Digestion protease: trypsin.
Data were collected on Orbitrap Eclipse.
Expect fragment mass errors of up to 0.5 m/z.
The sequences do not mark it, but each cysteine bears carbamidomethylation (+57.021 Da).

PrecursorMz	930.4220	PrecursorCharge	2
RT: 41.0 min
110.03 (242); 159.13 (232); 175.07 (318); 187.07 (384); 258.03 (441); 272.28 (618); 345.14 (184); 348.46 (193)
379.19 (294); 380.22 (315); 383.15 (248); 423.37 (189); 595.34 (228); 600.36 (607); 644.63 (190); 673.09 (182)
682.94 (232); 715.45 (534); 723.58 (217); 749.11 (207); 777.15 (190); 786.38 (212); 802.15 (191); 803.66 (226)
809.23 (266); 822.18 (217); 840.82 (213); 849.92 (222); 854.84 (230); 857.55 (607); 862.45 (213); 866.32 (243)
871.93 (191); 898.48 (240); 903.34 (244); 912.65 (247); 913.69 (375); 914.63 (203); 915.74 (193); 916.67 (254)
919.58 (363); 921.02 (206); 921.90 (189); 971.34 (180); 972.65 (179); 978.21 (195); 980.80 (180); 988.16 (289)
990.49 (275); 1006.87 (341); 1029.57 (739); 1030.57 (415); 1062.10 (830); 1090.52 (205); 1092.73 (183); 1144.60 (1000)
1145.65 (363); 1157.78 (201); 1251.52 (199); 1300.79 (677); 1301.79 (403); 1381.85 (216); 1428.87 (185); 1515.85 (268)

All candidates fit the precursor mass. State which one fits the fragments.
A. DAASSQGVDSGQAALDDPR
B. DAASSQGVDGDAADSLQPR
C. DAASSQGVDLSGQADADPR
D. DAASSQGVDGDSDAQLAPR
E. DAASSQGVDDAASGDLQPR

DAASSQGVDGDAADSLQPR, labeled B. Matched b and y ion counts: 11 for A, 16 for B, 13 for C, 14 for D and 12 for E.

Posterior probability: 99%
Peak annotations:
1144.60 → y11
1029.57 → y10
1300.79 → y13
272.28 → y2
600.36 → y5
857.55 → y8
715.45 → y6
258.03 → b3
1030.57 → y10+i
1301.79 → y13+i
187.07 → b2
1145.65 → y11+i
175.07 → y1
1515.85 → y15
159.13 → a2
786.38 → y7
802.15 → y16^2
1428.87 → y14
345.14 → b4
972.65 → y9